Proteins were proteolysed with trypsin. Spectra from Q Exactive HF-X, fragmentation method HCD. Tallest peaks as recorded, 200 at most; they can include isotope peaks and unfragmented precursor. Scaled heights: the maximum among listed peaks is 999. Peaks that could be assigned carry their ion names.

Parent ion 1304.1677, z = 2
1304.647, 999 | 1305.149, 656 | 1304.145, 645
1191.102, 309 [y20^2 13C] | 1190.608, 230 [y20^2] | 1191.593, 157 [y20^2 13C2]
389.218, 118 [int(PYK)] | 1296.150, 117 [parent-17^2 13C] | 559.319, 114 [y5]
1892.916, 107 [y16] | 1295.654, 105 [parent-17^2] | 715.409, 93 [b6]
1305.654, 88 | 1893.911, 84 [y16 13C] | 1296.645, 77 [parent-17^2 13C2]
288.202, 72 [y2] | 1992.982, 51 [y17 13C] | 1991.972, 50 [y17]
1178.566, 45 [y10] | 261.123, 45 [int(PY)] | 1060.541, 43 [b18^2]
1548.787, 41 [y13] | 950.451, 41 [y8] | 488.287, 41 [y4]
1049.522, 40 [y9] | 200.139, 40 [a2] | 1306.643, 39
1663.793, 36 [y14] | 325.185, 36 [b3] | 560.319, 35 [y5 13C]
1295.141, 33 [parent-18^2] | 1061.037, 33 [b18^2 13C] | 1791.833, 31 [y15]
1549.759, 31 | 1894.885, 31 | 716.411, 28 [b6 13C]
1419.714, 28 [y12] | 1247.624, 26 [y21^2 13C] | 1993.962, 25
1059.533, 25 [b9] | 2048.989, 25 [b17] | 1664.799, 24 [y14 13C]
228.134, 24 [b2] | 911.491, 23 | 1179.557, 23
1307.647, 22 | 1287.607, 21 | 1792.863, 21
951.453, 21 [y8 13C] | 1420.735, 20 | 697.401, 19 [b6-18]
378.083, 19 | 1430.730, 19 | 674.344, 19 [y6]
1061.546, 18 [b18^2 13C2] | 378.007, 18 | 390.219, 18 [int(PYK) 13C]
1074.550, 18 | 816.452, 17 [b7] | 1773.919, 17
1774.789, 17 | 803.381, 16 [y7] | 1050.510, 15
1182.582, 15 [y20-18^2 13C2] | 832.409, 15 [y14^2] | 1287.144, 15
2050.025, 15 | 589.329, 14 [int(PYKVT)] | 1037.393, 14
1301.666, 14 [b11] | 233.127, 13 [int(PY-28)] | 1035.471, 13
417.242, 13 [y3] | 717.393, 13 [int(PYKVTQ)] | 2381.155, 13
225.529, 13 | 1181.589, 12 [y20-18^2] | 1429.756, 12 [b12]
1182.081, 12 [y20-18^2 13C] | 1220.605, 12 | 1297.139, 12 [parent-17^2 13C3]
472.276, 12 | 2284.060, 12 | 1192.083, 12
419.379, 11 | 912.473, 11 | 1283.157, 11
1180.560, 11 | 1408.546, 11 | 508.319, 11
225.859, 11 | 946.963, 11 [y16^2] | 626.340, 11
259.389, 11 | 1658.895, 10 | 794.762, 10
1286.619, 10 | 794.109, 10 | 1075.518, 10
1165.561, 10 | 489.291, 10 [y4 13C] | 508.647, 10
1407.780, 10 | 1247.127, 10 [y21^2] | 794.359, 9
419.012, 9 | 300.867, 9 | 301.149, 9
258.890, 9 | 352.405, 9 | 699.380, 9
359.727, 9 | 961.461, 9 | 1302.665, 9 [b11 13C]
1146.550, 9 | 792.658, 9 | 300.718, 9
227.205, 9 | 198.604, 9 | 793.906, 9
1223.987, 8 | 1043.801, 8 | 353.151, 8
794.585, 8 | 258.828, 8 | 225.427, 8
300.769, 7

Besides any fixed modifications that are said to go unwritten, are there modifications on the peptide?
No reportable modification.

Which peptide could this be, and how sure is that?
#1 NLPYKVTQDELKEVFEDAAEIR, 0.99

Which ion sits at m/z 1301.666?
Ion b11 is the peak at m/z 1301.666: the first 11 residues (NLPYKVTQDEL), charge 1+.

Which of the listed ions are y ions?
y2, y3, y4, y5, y6, y7, y8, y9, y10, y12, y13, y14, y15, y16, y17, y20 and y21.

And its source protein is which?
Nucleolin (NCL, P19338), residues 399 to 420.